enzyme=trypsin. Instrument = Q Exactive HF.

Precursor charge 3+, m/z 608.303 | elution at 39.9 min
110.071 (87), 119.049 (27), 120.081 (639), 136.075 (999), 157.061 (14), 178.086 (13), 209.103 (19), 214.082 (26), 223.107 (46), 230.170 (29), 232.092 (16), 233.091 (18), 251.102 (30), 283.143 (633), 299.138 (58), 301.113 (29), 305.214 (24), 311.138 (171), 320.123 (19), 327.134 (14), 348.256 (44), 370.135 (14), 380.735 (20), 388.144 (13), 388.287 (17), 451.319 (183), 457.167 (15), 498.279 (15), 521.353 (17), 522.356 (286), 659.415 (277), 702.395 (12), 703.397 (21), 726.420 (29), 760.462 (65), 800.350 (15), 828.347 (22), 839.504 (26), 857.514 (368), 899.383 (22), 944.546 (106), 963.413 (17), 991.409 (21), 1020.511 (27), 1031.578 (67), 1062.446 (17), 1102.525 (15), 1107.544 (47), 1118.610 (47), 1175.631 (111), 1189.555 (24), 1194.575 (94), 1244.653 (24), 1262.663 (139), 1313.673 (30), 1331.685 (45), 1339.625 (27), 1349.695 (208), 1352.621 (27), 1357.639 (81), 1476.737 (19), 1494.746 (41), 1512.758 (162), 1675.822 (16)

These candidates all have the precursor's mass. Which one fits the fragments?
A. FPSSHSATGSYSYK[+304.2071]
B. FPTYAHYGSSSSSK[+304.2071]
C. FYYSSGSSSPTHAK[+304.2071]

C = FYYSSGSSSPTHAK[+304.2071].

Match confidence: 0.99
Interpreted peaks: immonium Y (136.075), immonium F (120.081), a2 (283.143), y5 (857.514), y2 (522.356), y3 (659.415), y11 (1349.695), y1 (451.319), b2 (311.138), y12 (1512.758), y10 (1262.663), y9 (1175.631), y6 (944.546), immonium H (110.071), y7 (1031.578), y4 (760.462), int(YY-CO) (299.138), y8 (1118.610), int(YS-CO) (223.107), y11-H2O (1331.685), y12-H2O (1494.746), int(YS) (251.102), y5-H2O (839.504), int(SSG-H2O) (214.082), cleaved tag (305.214), y10-H2O (1244.653), y4²⁺ (380.735), int(HA) (209.103), int(YS-H2O) (233.091), y13 (1675.822), int(SSG) (232.092), int(YY) (327.134)